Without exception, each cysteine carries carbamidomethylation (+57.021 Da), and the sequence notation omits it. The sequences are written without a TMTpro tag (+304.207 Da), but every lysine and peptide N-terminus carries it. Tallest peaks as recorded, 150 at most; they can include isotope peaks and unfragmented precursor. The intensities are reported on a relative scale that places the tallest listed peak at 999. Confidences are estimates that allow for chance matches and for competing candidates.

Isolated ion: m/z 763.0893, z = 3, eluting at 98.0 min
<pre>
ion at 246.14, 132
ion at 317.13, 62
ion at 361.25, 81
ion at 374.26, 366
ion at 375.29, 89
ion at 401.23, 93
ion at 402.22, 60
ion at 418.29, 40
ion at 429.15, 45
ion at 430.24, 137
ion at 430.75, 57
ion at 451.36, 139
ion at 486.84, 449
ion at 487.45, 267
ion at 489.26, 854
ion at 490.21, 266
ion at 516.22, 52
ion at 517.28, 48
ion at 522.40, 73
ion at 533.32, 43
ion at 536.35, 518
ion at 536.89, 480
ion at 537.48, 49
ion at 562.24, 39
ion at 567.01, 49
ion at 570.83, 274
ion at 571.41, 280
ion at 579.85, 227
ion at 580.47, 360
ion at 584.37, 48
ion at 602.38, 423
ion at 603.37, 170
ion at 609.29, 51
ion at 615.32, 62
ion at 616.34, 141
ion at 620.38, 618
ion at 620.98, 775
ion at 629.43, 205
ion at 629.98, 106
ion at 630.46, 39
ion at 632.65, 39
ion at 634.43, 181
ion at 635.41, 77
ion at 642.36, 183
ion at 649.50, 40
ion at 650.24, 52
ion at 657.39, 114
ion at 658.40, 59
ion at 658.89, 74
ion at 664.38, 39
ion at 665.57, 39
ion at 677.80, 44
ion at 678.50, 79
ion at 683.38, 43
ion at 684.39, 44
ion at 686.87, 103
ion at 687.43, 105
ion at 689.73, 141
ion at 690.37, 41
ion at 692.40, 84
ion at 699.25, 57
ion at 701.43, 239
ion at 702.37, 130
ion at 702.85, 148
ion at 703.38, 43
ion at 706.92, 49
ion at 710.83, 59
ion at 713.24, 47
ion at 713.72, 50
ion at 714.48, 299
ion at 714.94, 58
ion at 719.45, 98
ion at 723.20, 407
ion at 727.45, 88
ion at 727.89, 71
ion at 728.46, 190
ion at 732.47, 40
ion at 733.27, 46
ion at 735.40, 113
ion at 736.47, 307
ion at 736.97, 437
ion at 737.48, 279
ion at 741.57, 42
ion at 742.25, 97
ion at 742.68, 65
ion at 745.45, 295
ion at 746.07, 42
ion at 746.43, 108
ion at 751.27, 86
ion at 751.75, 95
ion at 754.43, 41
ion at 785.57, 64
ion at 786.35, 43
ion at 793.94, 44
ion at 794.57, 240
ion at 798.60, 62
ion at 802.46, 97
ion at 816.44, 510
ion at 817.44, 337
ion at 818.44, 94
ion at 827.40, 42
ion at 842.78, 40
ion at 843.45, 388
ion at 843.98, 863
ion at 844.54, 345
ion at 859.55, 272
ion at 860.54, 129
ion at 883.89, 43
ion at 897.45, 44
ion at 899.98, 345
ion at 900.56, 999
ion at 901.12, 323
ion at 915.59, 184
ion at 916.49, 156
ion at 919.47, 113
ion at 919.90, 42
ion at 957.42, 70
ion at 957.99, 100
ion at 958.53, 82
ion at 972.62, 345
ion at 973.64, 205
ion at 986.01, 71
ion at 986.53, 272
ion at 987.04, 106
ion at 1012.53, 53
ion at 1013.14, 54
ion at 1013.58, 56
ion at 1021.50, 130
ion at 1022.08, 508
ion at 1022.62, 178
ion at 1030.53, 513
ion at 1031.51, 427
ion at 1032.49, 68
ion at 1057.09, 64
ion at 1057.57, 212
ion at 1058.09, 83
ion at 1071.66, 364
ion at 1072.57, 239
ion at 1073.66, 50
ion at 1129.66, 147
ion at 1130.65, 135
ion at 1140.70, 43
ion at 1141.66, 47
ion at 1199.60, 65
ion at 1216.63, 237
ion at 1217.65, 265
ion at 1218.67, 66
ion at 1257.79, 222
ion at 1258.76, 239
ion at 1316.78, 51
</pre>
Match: LDTPAGLVSVDVDVLDGAAR
How sure: 99%
Modifications: only the fixed ones | Chemical formula: C93[13C]7H168N24[15N]2O34 | Cleavages seen: 18 of 19 | Source protein: 4-hydroxyproline epimerase (KY5_6953c, A0A291QJT1) | Taxon: Streptomyces formicae | Observed mass: 2286.246 Da | Order taken from the database: P4-A5
Marked peaks: 246.14 is y2; 317.13 is y3; 374.26 is y4; 489.26 is y5; 602.38 is y6; 701.43 is y7; 816.44 is y8; 915.59 is y9; 1030.53 is y10; 1129.66 is y11; 1216.63 is y12; 714.94 is y14²⁺; 418.29 is b1; 533.32 is b2; 634.43 is b3; 802.46 is b5; 859.55 is b6; 972.62 is b7; 1071.66 is b8; 1257.79 is b10; 629.43 is b10²⁺; 686.87 is b11²⁺; 736.47 is b12²⁺; 793.94 is b13²⁺; 843.45 is b14²⁺; 899.98 is b15²⁺; 986.53 is b17²⁺; 1021.50 is b18²⁺; 1057.57 is b19²⁺; 584.37 is y6-H2O; 683.38 is y7-H2O; 684.39 is y7-NH3; 616.34 is b3-H2O; 1140.70 is b9-H2O; 620.38 is b10-H2O²⁺; 727.45 is b12-H2O²⁺; 375.29 is y4 M+1; 490.21 is y5 M+1; 603.37 is y6 M+1; 635.41 is b3 M+1; 702.37 is y7 M+1; 817.44 is y8 M+1; 860.54 is b6 M+1; 973.64 is b7 M+1; 1031.51 is y10 M+1; 1072.57 is b8 M+1

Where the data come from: The sample was prepared from Streptomyces formicae. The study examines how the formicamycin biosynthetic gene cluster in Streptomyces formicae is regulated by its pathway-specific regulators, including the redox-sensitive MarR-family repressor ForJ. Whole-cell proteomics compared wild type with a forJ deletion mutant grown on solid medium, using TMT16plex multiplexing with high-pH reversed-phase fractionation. Sample conditions: material: whole-cell biomass; medium: SFM agar; time: 5 days growth. Digested with trypsin. Acquisition: CID on Orbitrap Eclipse. Fragment m/z values are accurate only to about 0.5.